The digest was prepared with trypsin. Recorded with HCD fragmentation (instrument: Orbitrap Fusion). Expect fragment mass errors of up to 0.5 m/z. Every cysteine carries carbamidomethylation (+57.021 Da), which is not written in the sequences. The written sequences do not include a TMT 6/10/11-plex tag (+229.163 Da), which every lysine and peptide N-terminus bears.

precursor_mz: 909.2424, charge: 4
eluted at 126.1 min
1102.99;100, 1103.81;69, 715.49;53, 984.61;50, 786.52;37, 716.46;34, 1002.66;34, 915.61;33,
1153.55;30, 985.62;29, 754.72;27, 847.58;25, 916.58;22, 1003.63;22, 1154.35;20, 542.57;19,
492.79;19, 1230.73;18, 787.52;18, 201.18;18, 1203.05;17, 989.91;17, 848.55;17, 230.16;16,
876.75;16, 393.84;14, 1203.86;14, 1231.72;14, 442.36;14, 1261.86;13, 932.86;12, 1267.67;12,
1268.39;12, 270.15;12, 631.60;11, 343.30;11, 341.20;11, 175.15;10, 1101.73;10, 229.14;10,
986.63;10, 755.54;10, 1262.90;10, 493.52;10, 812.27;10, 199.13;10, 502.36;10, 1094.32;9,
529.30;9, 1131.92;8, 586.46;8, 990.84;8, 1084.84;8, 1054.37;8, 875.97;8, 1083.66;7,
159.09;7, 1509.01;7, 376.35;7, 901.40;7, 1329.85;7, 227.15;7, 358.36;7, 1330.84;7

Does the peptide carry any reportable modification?
None to report.

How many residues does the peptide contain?
The peptide has 29 residues.

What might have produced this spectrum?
{"IVSGEAESVEVTPENLQDFVGKPVFTVER": "99%"}

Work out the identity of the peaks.
* 175.15 = y1
* 343.30 = b1
* 358.36 = b5++
* 393.84 = b6++
* 442.36 = b2
* 529.30 = b3
* 586.46 = b4
* 631.60 = y9++
* 715.49 = b5
* 754.72 = y11++
* 786.52 = b6
* 787.52 = b6 isotope
* 812.27 = y12++
* 847.58 = y7
* 848.55 = y7 isotope
* 875.97 = y13++
* 915.61 = b7
* 916.58 = b7 isotope
* 932.86 = y14++
* 984.61 = b8-H2O
* 985.62 = b8-H2O isotope
* 989.91 = y15++
* 1002.66 = b8
* 1003.63 = b8 isotope
* 1054.37 = y16++
* 1083.66 = b9-H2O
* 1101.73 = b9
* 1102.99 = y17++
* 1153.55 = y18++
* 1203.05 = y19++
* 1230.73 = b10
* 1231.72 = b10 isotope
* 1261.86 = y9
* 1262.90 = y9 isotope
* 1267.67 = y20++
* 1329.85 = b11
* 1330.84 = b11 isotope

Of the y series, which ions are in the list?
y1, y7, y9, y11, y12, y13, y14, y15, y16, y17, y18, y19 and y20.

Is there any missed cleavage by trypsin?
Missed sites: 0.

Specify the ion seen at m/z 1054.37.
Ion y16++ is the peak at m/z 1054.37: the last 16 residues (ENLQDFVGKPVFTVER), charge 2+.

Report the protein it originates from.
Lon protease homolog, mitochondrial (LONP1, P36776), residues 727 to 755.